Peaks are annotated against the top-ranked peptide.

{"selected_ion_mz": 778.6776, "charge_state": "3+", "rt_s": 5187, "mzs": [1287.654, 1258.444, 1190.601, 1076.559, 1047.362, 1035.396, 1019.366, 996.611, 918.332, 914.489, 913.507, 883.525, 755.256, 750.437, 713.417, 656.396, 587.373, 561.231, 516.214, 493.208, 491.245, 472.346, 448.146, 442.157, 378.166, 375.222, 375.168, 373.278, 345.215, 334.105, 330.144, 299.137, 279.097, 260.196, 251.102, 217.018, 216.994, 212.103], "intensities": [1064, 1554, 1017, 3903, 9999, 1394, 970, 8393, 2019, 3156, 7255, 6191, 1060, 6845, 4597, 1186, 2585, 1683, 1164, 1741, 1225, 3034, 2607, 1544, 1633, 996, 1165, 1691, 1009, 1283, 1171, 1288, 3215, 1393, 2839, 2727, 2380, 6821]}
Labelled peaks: 260.196: y2 +LK, 373.278: y3 +L, 472.346: y4 +V, 587.373: y5 +D, 750.437: y6 +Y, 913.507: y7 +Y, 1076.559: y8 +Y, 1190.601: y9 +N, 1287.654: y10 +P, 755.256: b8, 1047.362: b10 +YE, 1258.444: b12 +PN, 1019.366: a10, 212.103: int. PN, 251.102: int. DY-28, 279.097: int. DY, 378.166: int. YDV, 442.157: int. YYD, 491.245: int. YDVL
Call: GGSN(deam)EHGDYEPNYYYDVLLK
Est. probability: 85%
Also possible: -
PTMs: deamidation on N4
Elemental formula: C105H144N24O37
Theoretical neutral mass: 2333.0124 Da
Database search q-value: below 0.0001
Source protein: Phospho-2-dehydro-3-deoxyheptonate aldolase (aroG, Q8DSF2)
Residues: 225-244
Protein's organism: Streptococcus mutans
Neutral mass: 2333.011 Da
Order not fixed by the main ion series: G1-D8, Y9-E10, L19-K20

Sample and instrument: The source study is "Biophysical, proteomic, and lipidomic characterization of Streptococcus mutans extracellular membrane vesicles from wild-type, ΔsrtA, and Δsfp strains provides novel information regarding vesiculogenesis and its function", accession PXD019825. The sample was obtained from Streptococcus mutans serotype C. Experimental condition: material: cytoplasmic membrane; medium: Terleckyj defined medium; genotype: sfp deletion. The protease used was trypsin. Run on Q Exactive HF.